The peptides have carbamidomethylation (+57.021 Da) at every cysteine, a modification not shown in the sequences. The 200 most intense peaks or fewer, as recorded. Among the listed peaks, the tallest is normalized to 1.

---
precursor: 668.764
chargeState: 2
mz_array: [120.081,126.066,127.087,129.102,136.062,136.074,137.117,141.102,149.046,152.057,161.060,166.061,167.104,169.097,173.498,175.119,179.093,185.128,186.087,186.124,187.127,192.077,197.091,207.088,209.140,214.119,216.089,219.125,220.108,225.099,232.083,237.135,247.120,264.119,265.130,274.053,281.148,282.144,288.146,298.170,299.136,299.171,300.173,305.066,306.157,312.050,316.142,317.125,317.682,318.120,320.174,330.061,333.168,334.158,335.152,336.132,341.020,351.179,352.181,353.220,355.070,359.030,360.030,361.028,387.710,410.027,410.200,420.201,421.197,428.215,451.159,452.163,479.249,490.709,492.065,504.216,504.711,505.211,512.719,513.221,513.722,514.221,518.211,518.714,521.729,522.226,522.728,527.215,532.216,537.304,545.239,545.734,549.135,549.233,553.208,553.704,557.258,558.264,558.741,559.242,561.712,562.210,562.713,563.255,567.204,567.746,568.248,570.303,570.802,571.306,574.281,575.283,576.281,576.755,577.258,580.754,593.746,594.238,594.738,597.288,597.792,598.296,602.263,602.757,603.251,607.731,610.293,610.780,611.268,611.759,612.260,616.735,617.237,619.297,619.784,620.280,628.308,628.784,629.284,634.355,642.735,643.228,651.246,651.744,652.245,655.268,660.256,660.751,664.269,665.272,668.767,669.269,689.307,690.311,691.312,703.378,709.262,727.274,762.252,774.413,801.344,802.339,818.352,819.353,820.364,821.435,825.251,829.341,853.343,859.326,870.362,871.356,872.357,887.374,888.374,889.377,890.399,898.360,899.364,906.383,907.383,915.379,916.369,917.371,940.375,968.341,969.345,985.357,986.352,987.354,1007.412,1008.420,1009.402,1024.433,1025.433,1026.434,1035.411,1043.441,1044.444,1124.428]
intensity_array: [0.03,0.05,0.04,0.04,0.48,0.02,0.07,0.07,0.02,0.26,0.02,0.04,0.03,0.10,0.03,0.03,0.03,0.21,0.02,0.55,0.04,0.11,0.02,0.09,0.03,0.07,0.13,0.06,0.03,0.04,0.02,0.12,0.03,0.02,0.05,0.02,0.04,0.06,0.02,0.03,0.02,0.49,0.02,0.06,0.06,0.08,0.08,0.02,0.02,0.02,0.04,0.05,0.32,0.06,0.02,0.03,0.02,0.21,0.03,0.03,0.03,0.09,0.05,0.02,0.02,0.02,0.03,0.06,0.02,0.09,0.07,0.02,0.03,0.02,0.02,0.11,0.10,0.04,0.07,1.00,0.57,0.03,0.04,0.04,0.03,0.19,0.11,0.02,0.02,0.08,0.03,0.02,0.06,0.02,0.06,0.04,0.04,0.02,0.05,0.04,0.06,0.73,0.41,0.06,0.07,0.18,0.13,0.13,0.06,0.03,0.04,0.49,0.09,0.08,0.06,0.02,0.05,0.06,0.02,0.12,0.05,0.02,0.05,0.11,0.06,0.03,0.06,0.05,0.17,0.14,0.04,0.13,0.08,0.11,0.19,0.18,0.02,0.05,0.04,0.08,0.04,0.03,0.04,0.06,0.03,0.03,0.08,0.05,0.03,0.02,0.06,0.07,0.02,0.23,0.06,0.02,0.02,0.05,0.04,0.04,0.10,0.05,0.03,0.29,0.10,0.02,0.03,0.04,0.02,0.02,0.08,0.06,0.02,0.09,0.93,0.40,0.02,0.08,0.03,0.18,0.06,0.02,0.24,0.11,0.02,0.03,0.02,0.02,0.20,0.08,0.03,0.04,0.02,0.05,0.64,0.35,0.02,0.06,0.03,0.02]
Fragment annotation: y8-98^2+ 513.221, y7-98 888.374, y8^2+ 562.210, y8-98 1025.433, y8-98^2+ isotope 513.722, a2 186.124, y4 575.283, y2 299.171, y8^2+ isotope 562.713, y7-98 isotope 889.377, y8-98 isotope 1026.434, b3-18 333.168, y6 819.353, y5 690.311, b3 351.179, y1 185.128, y7 986.352, internal-VH 237.135, y6 isotope 820.364, y6-18 801.344, y4 isotope 576.281, y3 428.215, y7 isotope 987.354, p-17^2+ 660.256, p^2+ isotope 669.269, b2 214.119, p^2+ 668.767, y5 isotope 691.312, internal-HS(ph) 305.066, b4-98 420.201, y8-18^2+ 553.208, y2-17 282.144, internal-HS(ph)ED 549.135, p-17^2+ isotope 660.751, y6-18 isotope 802.339, b6 762.252, a2 isotope 187.127, y8-18^2+ isotope 553.704, b3 isotope 352.181, y7-18 968.341, b6-98 664.269, y8-98^2+ 2nd isotope 514.221, imm F 120.081, internal-VH-28 209.140, y3-18 410.200, b2-17 197.091, b8-98 940.375, b6-98 isotope 665.272, y7-18 isotope 969.345, b4-98 isotope 421.197, y2 isotope 300.173
Shortlist:
1. NVHS(ph)EDFENR(+10) | very strong, 99%
Chemical formula: C45[13C]6H76N13[15N]4O23P | Matched intensity: 53% | Bond coverage: 8 of 9 | Species: Homo sapiens | Order not shown by the fragments: N1-V2

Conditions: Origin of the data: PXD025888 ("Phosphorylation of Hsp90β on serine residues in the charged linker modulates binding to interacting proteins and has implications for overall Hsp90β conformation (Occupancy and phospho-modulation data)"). Species sampled: Homo sapiens. Hsp90β immunopurified, SDS-PAGE, trypsin/LysC digestion, SILAC heavy reference mixed 1:1; or miST digestion with TiO2 phosphopeptide enrichment. Orbitrap Fusion, nanoLC C18, PRM or DDA. Instrument for these spectra: Orbitrap Fusion.